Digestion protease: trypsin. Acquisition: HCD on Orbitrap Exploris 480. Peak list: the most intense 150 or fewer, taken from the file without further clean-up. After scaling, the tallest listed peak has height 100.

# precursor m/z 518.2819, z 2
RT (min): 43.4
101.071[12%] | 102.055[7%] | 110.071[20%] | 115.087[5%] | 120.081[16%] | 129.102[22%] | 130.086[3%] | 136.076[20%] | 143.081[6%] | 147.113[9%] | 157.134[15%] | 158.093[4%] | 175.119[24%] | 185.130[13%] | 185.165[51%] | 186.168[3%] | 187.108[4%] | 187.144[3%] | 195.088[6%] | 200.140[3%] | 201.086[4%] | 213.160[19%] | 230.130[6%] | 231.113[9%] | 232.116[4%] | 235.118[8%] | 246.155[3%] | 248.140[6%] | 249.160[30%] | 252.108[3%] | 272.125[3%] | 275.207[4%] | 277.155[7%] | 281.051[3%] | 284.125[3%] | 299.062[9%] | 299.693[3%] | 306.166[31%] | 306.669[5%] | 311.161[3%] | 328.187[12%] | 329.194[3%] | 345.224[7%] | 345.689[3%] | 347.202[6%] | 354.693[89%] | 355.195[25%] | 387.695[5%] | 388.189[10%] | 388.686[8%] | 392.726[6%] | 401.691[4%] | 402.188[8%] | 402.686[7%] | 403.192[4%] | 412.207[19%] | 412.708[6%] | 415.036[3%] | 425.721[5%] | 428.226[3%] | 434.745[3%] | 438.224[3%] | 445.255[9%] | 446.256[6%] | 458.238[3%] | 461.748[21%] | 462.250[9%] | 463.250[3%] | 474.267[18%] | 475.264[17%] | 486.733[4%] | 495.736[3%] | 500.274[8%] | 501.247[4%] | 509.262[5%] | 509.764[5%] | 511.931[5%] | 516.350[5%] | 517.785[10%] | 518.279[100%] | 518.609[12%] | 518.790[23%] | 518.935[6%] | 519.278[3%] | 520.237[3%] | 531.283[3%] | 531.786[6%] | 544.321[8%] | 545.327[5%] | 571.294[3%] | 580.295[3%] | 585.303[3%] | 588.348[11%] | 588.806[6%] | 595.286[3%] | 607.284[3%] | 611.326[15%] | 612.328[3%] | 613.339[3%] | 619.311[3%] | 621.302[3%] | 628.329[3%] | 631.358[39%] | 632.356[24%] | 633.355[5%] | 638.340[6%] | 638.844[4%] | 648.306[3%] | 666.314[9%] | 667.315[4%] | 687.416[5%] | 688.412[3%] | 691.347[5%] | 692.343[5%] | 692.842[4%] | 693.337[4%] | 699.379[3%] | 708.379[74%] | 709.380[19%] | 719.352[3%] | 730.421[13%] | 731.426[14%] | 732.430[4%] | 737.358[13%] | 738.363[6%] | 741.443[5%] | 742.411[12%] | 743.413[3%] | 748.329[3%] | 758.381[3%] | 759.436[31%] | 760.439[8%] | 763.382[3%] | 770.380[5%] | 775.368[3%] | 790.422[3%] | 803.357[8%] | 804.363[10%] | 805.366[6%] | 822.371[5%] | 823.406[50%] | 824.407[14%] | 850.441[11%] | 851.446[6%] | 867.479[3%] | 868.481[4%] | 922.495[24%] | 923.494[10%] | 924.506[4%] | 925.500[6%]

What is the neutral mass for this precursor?
Using (m/z − 1.00728) × 2, the mass is 1034.549 Da.

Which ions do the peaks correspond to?
175.12: y1 +R | 246.16: y2 +A | 345.22: y3 +V | 474.27: y4 +E | 611.33: y5 +H | 306.17: y5^2 | 708.38: y6 +P | 354.69: y6^2 | 823.41: y7 +D | 412.21: y7^2 | 213.16: b2 +LV | 328.19: b3 +D | 691.35: b6 +PHE | 158.09: y1-NH3 | 345.69: y6-H2O^2 | 185.17: a2 | 518.28: parent^2 | 235.12: int. PH | 102.06: E immonium | 110.07: H immonium | 186.17: a2 M+1 | 306.67: y5^2 M+1 | 329.19: b3 M+1 | 355.20: y6^2 M+1 | 412.71: y7^2 M+1 | 612.33: y5 M+1 | 709.38: y6 M+1 | 824.41: y7 M+1

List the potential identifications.
LVDPHEVAR (confidence 0.99)
Looks chimeric with: AKAEAQGKPADSTEVLQATR (4+), giving 200.14: b2 | 347.20: y3 | 475.26: y4 | 588.35: y5 | 687.42: y6